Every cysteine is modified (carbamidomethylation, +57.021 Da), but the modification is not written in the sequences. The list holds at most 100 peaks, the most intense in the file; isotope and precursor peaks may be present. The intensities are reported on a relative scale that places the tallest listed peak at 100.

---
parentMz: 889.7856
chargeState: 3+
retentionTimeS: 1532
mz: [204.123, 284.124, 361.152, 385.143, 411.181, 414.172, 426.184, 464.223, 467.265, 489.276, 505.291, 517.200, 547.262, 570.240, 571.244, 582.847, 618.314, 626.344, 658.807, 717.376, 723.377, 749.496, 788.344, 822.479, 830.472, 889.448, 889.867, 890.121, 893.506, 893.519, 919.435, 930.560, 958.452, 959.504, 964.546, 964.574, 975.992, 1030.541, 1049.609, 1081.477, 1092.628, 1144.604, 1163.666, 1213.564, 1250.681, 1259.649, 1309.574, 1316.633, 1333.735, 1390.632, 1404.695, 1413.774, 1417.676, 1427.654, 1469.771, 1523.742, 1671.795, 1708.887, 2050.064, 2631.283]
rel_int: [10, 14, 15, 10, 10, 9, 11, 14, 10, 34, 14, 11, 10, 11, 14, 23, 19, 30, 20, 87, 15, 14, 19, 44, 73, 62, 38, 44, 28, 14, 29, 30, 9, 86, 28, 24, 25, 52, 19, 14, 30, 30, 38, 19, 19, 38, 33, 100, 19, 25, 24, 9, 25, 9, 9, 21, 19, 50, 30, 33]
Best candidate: KLPADTPVAAQASTGDNAEIVENTVR [high]
Formula: C112H187N33O42 | Mass error: -6.1 ppm | Explained intensity: 62% | Backbone bonds with an ion: 18 of 25 | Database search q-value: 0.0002 | Observed mass: 2666.335 Da | Order not fixed by the main ion series: K1-L2, P3-T6, N23-R26
Identified fragments: int. PAD (284.124); int. PVAAQ (467.265); y4 (489.276); y5 (618.314); b6 (626.344); y12++ (658.807); y6 (717.376); b7 (723.377); b8 (822.479); y7 (830.472); b9 (893.506); b19++ (919.435); y8 (959.504); b10 (964.546); b20++ (975.992); y9 (1030.541); b11 (1092.628); y10 (1144.604); b12 (1163.666); y24++ (1213.564); b13 (1250.681); y11 (1259.649); y12 (1316.633); b14-H2O (1333.735); y13 (1417.676); b16 (1523.742); b18 (1708.887); b21 (2050.064)

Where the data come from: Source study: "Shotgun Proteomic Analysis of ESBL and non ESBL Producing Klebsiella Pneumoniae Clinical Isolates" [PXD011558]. The sample was obtained from Klebsiella pneumoniae subsp. pneumoniae KP5-1. The digest was prepared with trypsin. Mass spectrometer: TripleTOF 5600.